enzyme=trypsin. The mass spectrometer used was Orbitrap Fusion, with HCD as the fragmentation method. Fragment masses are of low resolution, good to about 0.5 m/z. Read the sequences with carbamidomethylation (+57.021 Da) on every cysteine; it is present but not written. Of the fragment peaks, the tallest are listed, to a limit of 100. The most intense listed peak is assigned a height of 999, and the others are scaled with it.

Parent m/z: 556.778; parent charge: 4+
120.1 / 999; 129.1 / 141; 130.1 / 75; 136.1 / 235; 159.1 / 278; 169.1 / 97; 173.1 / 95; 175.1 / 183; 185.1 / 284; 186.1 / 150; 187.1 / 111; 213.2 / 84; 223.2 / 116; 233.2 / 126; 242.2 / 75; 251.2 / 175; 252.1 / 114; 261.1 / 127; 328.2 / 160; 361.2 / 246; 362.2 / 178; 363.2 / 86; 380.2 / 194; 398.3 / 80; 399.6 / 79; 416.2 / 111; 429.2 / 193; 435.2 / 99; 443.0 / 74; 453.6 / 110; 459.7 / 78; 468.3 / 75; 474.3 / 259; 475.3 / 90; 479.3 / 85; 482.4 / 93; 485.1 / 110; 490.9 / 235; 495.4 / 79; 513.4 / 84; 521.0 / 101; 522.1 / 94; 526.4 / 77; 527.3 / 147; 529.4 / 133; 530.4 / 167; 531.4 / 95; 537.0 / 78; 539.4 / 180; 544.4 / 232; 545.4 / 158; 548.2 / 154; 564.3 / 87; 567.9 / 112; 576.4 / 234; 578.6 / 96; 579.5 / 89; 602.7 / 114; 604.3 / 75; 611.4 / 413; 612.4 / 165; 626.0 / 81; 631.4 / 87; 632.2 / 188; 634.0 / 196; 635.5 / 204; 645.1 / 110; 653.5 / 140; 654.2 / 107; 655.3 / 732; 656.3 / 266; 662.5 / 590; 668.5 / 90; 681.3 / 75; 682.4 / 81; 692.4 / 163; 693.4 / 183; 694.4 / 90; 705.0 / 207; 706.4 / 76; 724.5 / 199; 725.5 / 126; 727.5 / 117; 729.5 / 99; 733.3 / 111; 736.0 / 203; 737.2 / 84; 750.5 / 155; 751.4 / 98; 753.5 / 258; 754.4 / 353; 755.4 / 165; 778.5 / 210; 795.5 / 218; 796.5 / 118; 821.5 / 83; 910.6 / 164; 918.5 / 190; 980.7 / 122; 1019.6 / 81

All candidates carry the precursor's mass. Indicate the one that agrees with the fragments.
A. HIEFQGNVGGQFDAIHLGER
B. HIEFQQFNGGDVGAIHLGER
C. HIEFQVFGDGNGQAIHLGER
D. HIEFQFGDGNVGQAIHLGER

Best fit: C

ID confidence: very strong
Fragment assignments:
m/z 120.1: imm F
m/z 175.1: y1
m/z 223.2: a2
m/z 233.2: b2-18
m/z 251.2: b2
m/z 328.2: b5(2+)
m/z 361.2: y3
m/z 380.2: b3
m/z 474.3: y4
m/z 475.3: y4 iso1
m/z 527.3: b4
m/z 576.4: y11(2+)
m/z 611.4: y5
m/z 612.4: y5 iso1
m/z 634.0: y12(2+)
m/z 655.3: b5
m/z 656.3: b5 iso1
m/z 662.5: y13(2+)
m/z 724.5: y6
m/z 736.0: y14(2+)
m/z 754.4: b6
m/z 755.4: b6 iso1
m/z 795.5: y7
m/z 796.5: y7 iso1
m/z 980.7: y9